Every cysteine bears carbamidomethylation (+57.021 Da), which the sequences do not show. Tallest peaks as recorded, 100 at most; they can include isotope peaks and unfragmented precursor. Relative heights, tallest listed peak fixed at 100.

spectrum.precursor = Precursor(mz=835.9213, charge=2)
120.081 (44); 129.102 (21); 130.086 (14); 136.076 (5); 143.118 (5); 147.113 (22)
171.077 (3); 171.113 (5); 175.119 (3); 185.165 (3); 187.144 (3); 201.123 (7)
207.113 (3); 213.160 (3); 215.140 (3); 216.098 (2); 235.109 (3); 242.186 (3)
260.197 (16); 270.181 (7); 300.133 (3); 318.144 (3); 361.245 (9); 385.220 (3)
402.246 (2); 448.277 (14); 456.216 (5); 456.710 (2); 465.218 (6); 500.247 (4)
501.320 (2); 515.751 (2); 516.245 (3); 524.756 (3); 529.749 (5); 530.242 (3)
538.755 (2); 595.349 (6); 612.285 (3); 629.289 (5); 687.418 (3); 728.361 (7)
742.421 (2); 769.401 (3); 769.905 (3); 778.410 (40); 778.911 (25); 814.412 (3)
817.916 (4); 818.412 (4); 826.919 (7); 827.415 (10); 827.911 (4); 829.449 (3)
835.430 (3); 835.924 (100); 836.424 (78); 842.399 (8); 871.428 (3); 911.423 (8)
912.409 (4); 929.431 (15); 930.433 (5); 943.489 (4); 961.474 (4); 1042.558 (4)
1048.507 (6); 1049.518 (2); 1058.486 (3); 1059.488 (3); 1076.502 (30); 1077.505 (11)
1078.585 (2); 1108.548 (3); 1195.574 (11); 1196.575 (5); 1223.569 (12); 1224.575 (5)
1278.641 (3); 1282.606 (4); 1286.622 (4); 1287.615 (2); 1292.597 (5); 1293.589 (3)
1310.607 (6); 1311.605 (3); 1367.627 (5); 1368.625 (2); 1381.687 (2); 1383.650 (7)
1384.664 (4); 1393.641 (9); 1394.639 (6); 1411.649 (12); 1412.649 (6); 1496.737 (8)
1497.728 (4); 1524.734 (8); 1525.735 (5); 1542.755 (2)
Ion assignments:
120.08,Imm-F
129.10,y1-H2O
130.09,y1-NH3
147.11,y1
187.14,internal TL-CO
201.12,a2
207.11,internal SF-CO
215.14,internal TL
235.11,internal SF
242.19,y2-H2O
260.20,y2
361.25,y3
385.22,b3
448.28,y4
456.22,b8-H2O++
456.71,b8-NH3++
465.22,b8++
500.25,b4
529.75,b9-H2O++
530.24,b9-NH3++
538.76,b9++
595.35,y5
612.29,b10++
629.29,b5
728.36,b6
742.42,y6
769.40,y13-H2O++
769.91,y13-H2O++ iso1
778.41,y13++
778.91,y13++ iso1
814.41,a7
826.92,parent-H2O++
827.42,parent-NH3++
827.91,parent-NH3++ iso1
829.45,y7
835.92,parent++
836.42,parent++ iso1
842.40,b7
911.42,b8-H2O
912.41,b8-NH3
929.43,b8
930.43,b8 iso1
943.49,y8
1042.56,y9
1048.51,a9
1049.52,a9 iso1
1058.49,b9-H2O
1059.49,b9-H2O iso1
1076.50,b9
1077.51,b9 iso1
1195.57,a10
1196.58,a10 iso1
1223.57,b10
1224.58,b10 iso1
1282.61,a11
1286.62,y11
1287.62,y11 iso1
1292.60,b11-H2O
1293.59,b11-H2O iso1
1310.61,b11
1311.61,b11 iso1
1383.65,a12
1384.66,a12 iso1
1393.64,b12-H2O
1394.64,b12-H2O iso1
1411.65,b12
1412.65,b12 iso1
1496.74,a13
1497.73,a13 iso1
1524.73,b13
1525.74,b13 iso1
Sequence: DLRDEVNSFFSTLK
ID confidence: 0.99
Not ruled out: -
Error: -1.9 ppm | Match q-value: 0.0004 | Residues the ladder does not order: L2-R3

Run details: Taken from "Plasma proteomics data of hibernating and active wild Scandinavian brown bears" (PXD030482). The sample derives from Ursus arctos arctos. The sample: material: blood plasma (EDTA); extract: 50K MWCO filter permeate. Digest: trypsin. Data were collected with HCD fragmentation on Q Exactive HF.